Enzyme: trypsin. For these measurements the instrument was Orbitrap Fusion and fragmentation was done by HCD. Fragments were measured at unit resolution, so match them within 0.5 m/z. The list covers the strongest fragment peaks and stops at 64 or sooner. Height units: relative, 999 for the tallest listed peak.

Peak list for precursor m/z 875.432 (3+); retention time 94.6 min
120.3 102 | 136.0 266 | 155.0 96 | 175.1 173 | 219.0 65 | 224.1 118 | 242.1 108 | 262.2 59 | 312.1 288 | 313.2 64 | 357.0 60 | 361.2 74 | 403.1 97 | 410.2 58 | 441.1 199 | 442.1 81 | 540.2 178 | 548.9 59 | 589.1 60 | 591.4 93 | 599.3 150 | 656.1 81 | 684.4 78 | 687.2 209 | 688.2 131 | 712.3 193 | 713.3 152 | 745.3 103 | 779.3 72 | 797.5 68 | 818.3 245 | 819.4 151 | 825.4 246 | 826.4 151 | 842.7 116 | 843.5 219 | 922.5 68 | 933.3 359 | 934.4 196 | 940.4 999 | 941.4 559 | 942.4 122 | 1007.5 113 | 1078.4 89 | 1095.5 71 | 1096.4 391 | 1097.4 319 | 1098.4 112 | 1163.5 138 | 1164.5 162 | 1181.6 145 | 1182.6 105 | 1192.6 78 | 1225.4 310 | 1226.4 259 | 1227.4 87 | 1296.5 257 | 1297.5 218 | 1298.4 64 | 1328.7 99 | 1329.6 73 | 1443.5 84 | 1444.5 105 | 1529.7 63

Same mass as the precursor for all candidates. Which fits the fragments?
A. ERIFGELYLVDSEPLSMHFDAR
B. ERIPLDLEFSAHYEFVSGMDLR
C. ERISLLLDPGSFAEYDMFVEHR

The answer is C.

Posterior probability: 99%
Ion assignments:
ion	m/z
immonium Y	136.0
y1	175.1
y2	312.1
y3	441.1
y3 M+1	442.1
y4	540.2
y8++	548.9
b11++	591.4
b5	599.3
a6	684.4
y5	687.2
b6	712.3
a7	797.5
y6	818.3
y6 M+1	819.4
b7	825.4
b7 M+1	826.4
y14++	842.7
b8-H2O	922.5
y7	933.3
y7 M+1	934.4
b8	940.4
b8 M+1	941.4
y8-H2O	1078.4
y8	1096.4
y8 M+1	1097.4
b11-H2O	1163.5
b11-NH3	1164.5
b11	1181.6
b11 M+1	1182.6
y9	1225.4
y9 M+1	1226.4
y10	1296.5
y10 M+1	1297.5
b12	1328.7
b12 M+1	1329.6
y11	1443.5